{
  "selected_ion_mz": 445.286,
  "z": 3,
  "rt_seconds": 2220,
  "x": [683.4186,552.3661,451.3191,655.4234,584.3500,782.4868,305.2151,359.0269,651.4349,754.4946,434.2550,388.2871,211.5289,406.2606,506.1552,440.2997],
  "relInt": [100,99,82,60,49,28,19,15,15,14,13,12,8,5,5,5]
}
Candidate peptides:
- GRILSGVVTK(tmtpro) | 99%
Modified residues: a TMTpro tag on K10 | Elemental formula: C53[13C]7H109N15[15N]2O16 | Intensity explained: 89% | Cleavages seen: 5 of 9 | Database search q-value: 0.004 | From protein: Small ribosomal subunit protein uS17 (RPS11, P62280) | Species: Homo sapiens | Order not shown by the fragments: G1-L4, S5-G6
Peak labels: cleaved tag 305.2151, b4 440.2997, y1 451.3191, y2 552.3661, b6 584.3500, y3 651.4349, a7 655.4234, b7 683.4186, a8 754.4946, b8 782.4868

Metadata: Sample origin: Homo sapiens. Urea lysis, reduction/alkylation, Lys-C digestion, TMTpro 16-plex labelling, pooling, high-pH reversed-phase fractionation into 24 concatenated fractions; nanoLC C18 120-min gradient, Q Exactive HF-X, top-20 DDA. Sample details: run type: fraction series; extract: whole proteome (no phospho-enrichment); tmt channels: vehicle (DMSO) or ALK inhibitor (AL1), monoculture or coculture with fibroblasts, 4 replicates each; fraction: 17.